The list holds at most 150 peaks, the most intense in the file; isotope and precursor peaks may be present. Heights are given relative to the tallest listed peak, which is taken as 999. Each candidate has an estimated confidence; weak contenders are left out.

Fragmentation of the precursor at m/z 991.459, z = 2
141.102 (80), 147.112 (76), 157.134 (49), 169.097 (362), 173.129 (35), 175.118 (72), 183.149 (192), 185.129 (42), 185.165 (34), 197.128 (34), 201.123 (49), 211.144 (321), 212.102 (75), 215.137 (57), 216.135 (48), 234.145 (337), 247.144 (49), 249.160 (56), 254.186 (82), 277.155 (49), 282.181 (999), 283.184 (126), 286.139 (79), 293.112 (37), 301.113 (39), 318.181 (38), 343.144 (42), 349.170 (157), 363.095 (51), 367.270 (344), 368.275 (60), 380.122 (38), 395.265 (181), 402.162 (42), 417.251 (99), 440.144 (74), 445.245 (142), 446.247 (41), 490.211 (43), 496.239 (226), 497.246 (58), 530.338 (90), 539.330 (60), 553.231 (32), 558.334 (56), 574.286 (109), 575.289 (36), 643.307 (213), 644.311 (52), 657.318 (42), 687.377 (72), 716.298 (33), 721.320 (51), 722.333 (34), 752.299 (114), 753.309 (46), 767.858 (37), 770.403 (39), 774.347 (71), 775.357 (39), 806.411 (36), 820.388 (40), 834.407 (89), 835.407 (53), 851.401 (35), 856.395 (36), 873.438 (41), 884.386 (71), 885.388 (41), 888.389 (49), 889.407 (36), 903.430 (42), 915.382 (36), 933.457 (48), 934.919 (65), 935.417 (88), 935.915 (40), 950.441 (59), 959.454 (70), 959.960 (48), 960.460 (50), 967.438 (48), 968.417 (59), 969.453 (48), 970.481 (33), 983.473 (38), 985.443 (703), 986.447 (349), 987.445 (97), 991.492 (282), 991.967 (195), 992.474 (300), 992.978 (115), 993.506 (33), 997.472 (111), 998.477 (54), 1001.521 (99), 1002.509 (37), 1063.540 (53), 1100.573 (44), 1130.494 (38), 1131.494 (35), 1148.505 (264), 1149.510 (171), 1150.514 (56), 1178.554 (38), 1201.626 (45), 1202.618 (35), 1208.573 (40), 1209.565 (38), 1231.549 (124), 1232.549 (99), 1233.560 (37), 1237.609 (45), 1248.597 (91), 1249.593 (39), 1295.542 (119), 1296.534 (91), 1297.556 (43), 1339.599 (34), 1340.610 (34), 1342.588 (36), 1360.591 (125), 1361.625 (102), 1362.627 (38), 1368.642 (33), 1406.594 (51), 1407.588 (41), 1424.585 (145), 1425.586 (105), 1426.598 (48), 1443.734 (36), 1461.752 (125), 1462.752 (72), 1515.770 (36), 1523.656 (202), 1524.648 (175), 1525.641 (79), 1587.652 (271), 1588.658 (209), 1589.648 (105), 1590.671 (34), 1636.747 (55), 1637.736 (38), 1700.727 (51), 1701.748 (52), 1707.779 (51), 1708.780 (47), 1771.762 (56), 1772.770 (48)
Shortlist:
  LPAIYEM(ox)YPNMFFDSK (0.99)
Elemental formula: C93H132N18O26S2
Monoisotopic mass: 1980.9002 Da
Bond coverage: 15 of 15
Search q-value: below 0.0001
Species: Nasonia vitripennis
Order not fixed by the main ion series: none
Fragment annotation:
147.11,y1
234.15,y2
349.17,y3
496.24,y4
643.31,y5
774.35,y6
888.39,y7
985.44,y8
1148.51,y9
1295.54,y10
1424.59,y11
1587.65,y12
1700.73,y13
1771.76,y14
934.92,y15²⁺
211.14,b2
282.18,b3
395.27,b4
687.38,b6
834.41,b7
997.47,b8
1208.57,b10
1339.60,b11
216.14,y2-H2O
967.44,y8-H2O
968.42,y8-NH3
1130.49,y9-H2O
1231.55,y10-CH4SO
1360.59,y11-CH4SO
1523.66,y12-CH4SO
1707.78,y14-CH4SO
770.40,b7-CH4SO
183.15,a2
254.19,a3
367.27,a4
806.41,a7
959.45,precursor-CH4SO²⁺
141.10,internal PA-CO
157.13,internal AI-CO
169.10,internal PA
185.13,internal AI
212.10,internal PN
249.16,internal IY-CO
277.16,internal IY
293.11,internal YE
343.14,internal PNM
445.25,internal PAIY
490.21,internal PNMF
553.23,internal IYEM(ox)
574.29,internal PAIYE
721.32,internal PAIYEM(ox)
283.18,b3 iso1
368.28,a4 iso1
446.25,internal PAIY iso1
497.25,y4 iso1
575.29,internal PAIYE iso1
644.31,y5 iso1
775.36,y6 iso1
835.41,b7 iso1
935.42,y15²⁺ iso1
935.92,y15²⁺ iso2
959.96,precursor-CH4SO²⁺ iso1
960.46,precursor-CH4SO²⁺ iso2
986.45,y8 iso1
987.45,y8 iso2
998.48,b8 iso1
1131.49,y9-H2O iso1
1149.51,y9 iso1
1150.51,y9 iso2
1232.55,y10-CH4SO iso1
1233.56,y10-CH4SO iso2
1340.61,b11 iso1
1425.59,y11 iso1
1426.60,y11 iso2
1524.65,y12-CH4SO iso1
1525.64,y12-CH4SO iso2
1588.66,y12 iso1
1589.65,y12 iso2
1708.78,y14-CH4SO iso1
1772.77,y14 iso1

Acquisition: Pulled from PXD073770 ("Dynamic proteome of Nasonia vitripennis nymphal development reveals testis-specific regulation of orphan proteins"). Source organism: Nasonia vitripennis. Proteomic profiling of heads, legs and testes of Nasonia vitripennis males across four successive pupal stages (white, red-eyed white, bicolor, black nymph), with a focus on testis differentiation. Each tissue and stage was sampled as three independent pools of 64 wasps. The digesting enzyme was trypsin. Acquired on Q Exactive HF.